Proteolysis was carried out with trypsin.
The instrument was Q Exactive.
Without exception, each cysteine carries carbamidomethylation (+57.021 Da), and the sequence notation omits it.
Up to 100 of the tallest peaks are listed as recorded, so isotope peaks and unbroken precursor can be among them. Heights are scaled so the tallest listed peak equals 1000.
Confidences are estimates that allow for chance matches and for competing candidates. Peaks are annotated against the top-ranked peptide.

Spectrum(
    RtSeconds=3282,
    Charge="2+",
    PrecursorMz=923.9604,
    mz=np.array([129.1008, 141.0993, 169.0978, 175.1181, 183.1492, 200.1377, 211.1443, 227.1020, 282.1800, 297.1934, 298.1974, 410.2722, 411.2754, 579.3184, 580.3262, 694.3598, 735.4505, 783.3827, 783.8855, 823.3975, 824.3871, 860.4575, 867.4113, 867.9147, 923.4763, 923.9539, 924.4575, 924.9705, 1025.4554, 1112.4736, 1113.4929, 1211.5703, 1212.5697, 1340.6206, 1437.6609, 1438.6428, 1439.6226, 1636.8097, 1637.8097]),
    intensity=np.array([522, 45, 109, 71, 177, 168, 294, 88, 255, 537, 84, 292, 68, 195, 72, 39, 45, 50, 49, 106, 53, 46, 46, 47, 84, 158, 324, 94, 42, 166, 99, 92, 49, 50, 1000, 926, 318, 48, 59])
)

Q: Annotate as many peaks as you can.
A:
169.0978  int. PA
175.1181  y1
183.1492  a2
211.1443  b2
227.1020  int. PE
282.1800  b3
297.1934  int. PAK
298.1974  int. PAK M+1
410.2722  b4
411.2754  b4 M+1
579.3184  y4
580.3262  y4 M+1
694.3598  y5
735.4505  b7
783.3827  y13++
783.8855  y13++ M+1
823.3975  y6
867.4113  y15++
867.9147  y15++ M+1
1025.4554  y8
1112.4736  y9
1211.5703  y10
1212.5697  y10 M+1
1340.6206  y11
1437.6609  y12
1636.8097  y14
1637.8097  y14 M+1

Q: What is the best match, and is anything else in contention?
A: LPAKPEVSSDEDIQYR
Confidence in the match: 99%
Competing matches: none in contention

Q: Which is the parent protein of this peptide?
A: Trifunctional enzyme subunit alpha, mitochondrial (Hadha, Q64428), residues 661 to 676.